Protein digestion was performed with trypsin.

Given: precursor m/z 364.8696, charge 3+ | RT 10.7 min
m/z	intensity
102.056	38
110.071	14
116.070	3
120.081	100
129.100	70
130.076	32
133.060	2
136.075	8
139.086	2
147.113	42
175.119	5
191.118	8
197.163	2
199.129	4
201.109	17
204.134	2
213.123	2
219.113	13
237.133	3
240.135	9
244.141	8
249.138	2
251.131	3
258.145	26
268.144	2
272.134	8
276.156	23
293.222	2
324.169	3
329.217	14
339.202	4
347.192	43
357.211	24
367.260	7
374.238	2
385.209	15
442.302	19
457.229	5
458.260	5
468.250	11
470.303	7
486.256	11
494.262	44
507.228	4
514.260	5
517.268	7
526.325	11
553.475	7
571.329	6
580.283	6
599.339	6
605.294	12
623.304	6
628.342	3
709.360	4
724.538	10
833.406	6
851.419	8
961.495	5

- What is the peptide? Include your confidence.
  1) LKDIEFAEK: 99%

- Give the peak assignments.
  102.056 (imm E); 120.081 (imm F); 147.113 (y1); 191.118 (int(FA-28)); 219.113 (int(FA)); 258.145 (y2-18); 276.156 (y2); 329.217 (a3); 339.202 (b3-18); 347.192 (y3); 357.211 (b3); 442.302 (a4); 470.303 (b4); 486.256 (int(KDIE)); 494.262 (y4); 599.339 (b5); 605.294 (y5-18); 623.304 (y5); 833.406 (y7-18); 851.419 (y7); 961.495 (y8-18)